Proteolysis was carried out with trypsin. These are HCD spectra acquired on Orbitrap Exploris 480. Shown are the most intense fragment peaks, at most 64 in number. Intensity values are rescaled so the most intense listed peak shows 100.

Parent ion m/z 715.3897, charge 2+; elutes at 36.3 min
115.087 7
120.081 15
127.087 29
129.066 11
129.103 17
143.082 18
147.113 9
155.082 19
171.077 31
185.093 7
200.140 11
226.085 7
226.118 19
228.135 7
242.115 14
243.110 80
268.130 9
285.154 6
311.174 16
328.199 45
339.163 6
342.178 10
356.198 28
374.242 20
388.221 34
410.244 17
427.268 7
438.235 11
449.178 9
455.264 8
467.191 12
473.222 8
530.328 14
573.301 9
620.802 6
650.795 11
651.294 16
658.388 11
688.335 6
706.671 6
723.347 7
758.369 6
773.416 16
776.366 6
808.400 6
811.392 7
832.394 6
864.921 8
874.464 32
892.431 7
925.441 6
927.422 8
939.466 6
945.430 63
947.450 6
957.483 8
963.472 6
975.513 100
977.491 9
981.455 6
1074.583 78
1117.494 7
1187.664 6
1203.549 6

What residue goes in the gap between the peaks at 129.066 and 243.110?
Observed 114.044, residue mass 114.043, matched to asparagine (N).

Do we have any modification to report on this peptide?
The answer is no.

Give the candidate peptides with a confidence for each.
AGNIVTTDQGVGAVK
Conf.: 0.99

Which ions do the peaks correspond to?
129.066 is b2+; 129.103 is y1-H2O+; 147.113 is y1+; 200.140 is internal NI-CO; 226.085 is b3-NH3+; 228.135 is internal NI; 243.110 is b3+; 328.199 is a4+; 339.163 is b4-NH3+; 342.178 is internal QGVG; 356.198 is b4+; 374.242 is y4+; 427.268 is a5+; 438.235 is b5-NH3+; 455.264 is b5+; 530.328 is y6+; 658.388 is y7+; 773.416 is y8+; 874.464 is y9+; 939.466 is b10-H2O+; 975.513 is y10+; 1074.583 is y11+; 1187.664 is y12+

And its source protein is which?
Desmocollin-2-like isoform X1 (LOC110087251, A0A6J0UWW8, Pogona vitticeps), residues 754 to 768.

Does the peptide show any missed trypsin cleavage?
No missed cleavages.

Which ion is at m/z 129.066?
The peak at m/z 129.066 is b2+: the first 2 residues (AG), charge 1+.